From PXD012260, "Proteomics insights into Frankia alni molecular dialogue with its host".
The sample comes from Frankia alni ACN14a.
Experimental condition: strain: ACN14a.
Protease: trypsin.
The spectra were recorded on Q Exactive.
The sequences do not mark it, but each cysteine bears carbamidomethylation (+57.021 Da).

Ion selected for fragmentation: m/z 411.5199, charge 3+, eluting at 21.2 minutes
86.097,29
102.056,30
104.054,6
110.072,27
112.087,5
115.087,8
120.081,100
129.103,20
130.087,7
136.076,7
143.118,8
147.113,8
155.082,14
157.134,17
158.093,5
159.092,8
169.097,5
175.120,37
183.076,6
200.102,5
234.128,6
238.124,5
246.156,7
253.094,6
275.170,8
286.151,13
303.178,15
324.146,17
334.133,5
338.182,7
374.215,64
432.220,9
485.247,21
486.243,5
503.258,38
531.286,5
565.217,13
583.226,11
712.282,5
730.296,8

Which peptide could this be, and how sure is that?
WHDGSFEAQR
P(correct): 98%
Also possible: none in contention

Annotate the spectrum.
175.120 y1, 303.178 y2, 374.215 y3, 503.258 y4, 324.146 b2, 583.226 b5, 730.296 b6, 158.093 y1-NH3, 286.151 y2-NH3, 485.247 y4-H2O, 565.217 b5-H2O, 712.282 b6-H2O, 200.102 internal AQ, 253.094 internal HD, 102.056 E immonium, 110.072 H immonium, 112.087 R-NH3 immonium, 120.081 F immonium, 159.092 W immonium

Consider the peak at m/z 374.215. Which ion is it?
At m/z 374.215: y3, corresponding to the last 3 residues (AQR), charge 1+.